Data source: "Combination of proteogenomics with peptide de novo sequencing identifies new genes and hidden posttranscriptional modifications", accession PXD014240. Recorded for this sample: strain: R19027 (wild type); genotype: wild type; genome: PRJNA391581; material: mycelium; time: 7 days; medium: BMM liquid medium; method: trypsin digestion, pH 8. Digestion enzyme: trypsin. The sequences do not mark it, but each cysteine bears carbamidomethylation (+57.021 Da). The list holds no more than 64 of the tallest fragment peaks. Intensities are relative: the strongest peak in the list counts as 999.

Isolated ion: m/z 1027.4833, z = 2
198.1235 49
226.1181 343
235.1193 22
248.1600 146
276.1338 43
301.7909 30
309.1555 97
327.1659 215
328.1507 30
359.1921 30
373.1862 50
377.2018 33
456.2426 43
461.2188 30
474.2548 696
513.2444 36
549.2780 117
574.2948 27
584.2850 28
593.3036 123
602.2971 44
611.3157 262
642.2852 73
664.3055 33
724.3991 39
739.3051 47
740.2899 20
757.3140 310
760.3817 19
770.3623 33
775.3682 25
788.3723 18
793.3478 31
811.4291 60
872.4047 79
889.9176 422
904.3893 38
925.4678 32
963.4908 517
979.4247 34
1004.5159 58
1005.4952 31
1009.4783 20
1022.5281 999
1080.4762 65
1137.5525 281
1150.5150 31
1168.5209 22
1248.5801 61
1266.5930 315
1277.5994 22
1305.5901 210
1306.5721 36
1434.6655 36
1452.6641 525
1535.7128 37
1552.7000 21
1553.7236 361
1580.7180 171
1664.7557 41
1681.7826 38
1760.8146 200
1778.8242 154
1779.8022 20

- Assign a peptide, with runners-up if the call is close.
  GAFPQTWEDPNSIHPETK [secure]

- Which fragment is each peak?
  1022.53: y9, 474.25: y4, 1452.66: y12, 889.92: y15(2+), 1553.72: y13, 226.12: PQ internal, 1266.59: y11, 757.31: PQTWED internal, 1137.55: y10, 611.32: y5, 327.17: PQT internal, 1760.81: y15-H2O, 1580.72: b14, 1778.82: y15, 248.16: y2, 593.30: y5-H2O, 549.28: PNSIH internal, 309.16: PQT-H2O internal, 642.29: PQTWE internal, 1248.58: y11-H2O, 811.43: y7, 1004.52: y9-H2O, 373.19: b4, 198.12: PQ-CO internal, 602.30: b6, 456.24: y4-H2O, 276.13: b3, 1664.76: y14-NH3, 724.40: y6, 1681.78: y14, 1535.71: y13-H2O, 1434.67: y12-H2O, 513.24: PQTW internal, 770.36: b7-H2O, 377.20: y3, 925.47: y8, 1005.50: y9-NH3, 328.15: PET internal, 359.19: y3-H2O, 584.29: b6-H2O, 574.29: a6, 235.12: HP internal, 760.38: a7, 788.37: b7

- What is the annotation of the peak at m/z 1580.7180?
  m/z 1580.7180 is identified as b14, representing the first 14 residues (GAFPQTWEDPNSIH), charge 1+.

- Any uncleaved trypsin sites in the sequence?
  Missed sites: 0.

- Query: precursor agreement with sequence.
  The computed m/z is 1027.4843; the error is therefore -1.0 ppm.

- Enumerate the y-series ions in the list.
  y2, y3, y4, y5, y6, y7, y8, y9, y10, y11, y12, y13, y14 and y15.